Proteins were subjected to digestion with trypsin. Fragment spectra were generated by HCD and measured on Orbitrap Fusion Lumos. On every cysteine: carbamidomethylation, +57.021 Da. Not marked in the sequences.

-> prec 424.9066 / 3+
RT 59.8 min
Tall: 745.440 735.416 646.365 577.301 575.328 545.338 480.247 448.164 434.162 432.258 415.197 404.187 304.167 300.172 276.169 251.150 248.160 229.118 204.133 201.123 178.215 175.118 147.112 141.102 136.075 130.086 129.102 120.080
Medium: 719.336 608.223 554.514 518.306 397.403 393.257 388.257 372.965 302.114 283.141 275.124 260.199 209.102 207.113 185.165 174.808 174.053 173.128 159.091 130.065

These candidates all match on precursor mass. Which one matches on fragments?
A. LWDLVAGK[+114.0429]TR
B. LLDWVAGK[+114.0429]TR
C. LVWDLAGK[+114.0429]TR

A - LWDLVAGK[+114.0429]TR. The b and y ions that match come to 8 for A, 6 for B and 5 for C.

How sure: 99%
Ion assignments: immonium W 159.091 | y1 175.118 | y2 276.169 | b2 300.172 | b3 415.197 | y3 518.306 | y4 575.328 | y5 646.365 | y6 745.440